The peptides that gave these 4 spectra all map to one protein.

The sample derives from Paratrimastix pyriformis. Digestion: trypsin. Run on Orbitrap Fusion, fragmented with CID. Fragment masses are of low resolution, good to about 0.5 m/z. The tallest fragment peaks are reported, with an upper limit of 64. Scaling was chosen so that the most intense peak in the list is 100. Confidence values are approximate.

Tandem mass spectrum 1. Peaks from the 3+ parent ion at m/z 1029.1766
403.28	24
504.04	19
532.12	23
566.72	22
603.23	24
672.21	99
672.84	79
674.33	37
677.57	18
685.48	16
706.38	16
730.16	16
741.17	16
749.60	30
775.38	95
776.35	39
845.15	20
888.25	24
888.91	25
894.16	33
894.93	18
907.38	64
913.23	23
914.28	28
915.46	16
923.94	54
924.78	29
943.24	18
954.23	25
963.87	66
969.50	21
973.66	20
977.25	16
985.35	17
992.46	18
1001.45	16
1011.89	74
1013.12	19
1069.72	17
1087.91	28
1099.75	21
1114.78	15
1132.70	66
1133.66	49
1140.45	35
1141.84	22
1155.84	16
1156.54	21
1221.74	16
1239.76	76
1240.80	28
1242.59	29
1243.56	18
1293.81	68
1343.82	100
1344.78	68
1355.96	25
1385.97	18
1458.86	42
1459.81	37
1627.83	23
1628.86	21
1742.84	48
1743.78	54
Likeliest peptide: ITTGQPSNLVEVDC(+57.02)LDPNPFITAAEVER (almost certain)
Peak identities: 403.28 y3, 532.12 y4, 603.23 y5, 674.33 y6, 775.38 y7, 1132.70 y10, 1343.82 y12, 1458.86 y13, 730.16 y13^2, 923.94 y16^2, 973.66 y17^2, 1087.91 y19^2, 1385.97 y25^2, 685.48 b7, 1011.89 b10, 1140.45 b11, 1239.76 b12, 1627.83 b15, 1742.84 b16, 1099.75 b20^2, 1156.54 b21^2, 1242.59 b23^2, 1114.78 y10-18, 1221.74 b12-18, 776.35 y7 13C, 1133.66 y10 13C, 1240.80 b12 13C, 1344.78 y12 13C, 1459.81 y13 13C, 1628.86 b15 13C, 1743.78 b16 13C

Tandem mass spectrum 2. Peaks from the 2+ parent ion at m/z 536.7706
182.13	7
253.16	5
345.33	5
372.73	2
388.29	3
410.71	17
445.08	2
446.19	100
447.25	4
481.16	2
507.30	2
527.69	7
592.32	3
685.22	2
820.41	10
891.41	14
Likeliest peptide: (+229.16)-SAFGPMAY (almost certain)
Peak identities: 182.13 y1, 253.16 y2, 481.16 y4, 388.29 b2, 592.32 b4, 820.41 b6, 891.41 b7, 507.30 a3, 527.69 parent-18^2

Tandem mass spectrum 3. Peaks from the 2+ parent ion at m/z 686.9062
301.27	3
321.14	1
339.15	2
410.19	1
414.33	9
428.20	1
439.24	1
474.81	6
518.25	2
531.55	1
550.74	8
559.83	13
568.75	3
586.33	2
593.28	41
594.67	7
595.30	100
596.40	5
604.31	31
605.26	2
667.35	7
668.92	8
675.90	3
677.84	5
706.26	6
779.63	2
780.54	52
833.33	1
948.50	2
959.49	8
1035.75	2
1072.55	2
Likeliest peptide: (+229.16)-ALPGVIPASTAF (almost certain)
Peak identities: 593.28 y6, 706.26 y7, 959.49 y10, 301.27 b1, 414.33 b2, 667.35 b5, 780.54 b6, 948.50 b8, 677.84 parent-18^2

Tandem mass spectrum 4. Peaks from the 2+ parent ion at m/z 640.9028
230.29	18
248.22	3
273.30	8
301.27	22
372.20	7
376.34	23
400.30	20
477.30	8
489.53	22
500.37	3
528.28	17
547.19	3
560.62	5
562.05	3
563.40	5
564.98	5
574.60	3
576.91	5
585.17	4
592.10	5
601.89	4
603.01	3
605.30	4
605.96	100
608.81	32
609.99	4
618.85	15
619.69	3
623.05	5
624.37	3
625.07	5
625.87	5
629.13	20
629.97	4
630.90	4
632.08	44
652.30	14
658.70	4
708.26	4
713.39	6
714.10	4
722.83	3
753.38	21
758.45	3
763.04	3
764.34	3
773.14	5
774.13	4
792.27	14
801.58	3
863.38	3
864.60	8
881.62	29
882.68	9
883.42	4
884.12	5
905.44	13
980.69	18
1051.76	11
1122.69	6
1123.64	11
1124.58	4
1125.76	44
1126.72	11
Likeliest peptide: (+229.16)-AVQTYLK(+229.16) (almost certain)
Peak identities: 376.34 y1, 489.53 y2, 652.30 y3, 753.38 y4, 881.62 y5, 980.69 y6, 301.27 b1, 400.30 b2, 528.28 b3, 629.13 b4, 792.27 b5, 905.44 b6, 864.60 y5-17, 273.30 a1, 372.20 a2, 500.37 a3, 632.08 parent-18^2, 629.97 b4 13C, 882.68 y5 13C

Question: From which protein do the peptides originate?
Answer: Citrate lyase alpha chain (PAPYR_9652, A0ABQ8U7X2).

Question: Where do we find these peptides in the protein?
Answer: SAFGPMAY (204-211), ITTGQPSNLVEVDCLDPNPFITAAEVER (606-633), ALPGVIPASTAF (672-683), AVQTYLK (942-948).

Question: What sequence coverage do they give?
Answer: Covered: 55 of 1005 residues = 5%.